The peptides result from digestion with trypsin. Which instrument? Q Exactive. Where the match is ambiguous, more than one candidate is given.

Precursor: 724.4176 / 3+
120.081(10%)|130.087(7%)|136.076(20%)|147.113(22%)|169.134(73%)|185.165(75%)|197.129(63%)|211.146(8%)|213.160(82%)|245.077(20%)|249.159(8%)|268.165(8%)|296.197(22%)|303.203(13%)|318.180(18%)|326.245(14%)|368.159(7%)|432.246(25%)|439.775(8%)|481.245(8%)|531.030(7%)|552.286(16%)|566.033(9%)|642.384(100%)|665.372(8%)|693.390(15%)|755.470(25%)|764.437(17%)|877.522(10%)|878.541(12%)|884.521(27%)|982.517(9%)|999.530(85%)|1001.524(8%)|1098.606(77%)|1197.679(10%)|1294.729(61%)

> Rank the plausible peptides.
- LVIYGFLAPVVN(deam)ELPIEGVK (0.98)

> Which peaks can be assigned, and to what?
642.384 y6 | 999.530 y9 | 213.160 b2 | 1098.606 y10 | 185.165 a2 | 169.134 internal-PV-CO | 197.129 internal-PV | 1294.729 y12 | 755.470 y7 | 432.246 y4 | 147.113 y1 | 296.197 internal-PVV | 245.077 internal-N(deam)E | 136.076 immonium Y | 318.180 internal-GFL | 326.245 b3 | 303.203 y3 | 120.081 immonium F | 877.522 b8 | 1197.679 y11 | 982.517 y9-NH3 | 211.146 internal-LP | 481.245 internal-IYGF | 268.165 internal-APV | 368.159 internal-YGF | 130.087 y1-NH3

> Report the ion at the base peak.
m/z 642.384 is y6: the last 6 residues (PIEGVK), charge 1+.

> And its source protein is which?
Iron-sulfur cluster assembly protein SufD (sufD, O32165), residues 406 to 425.

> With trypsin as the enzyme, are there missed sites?
No.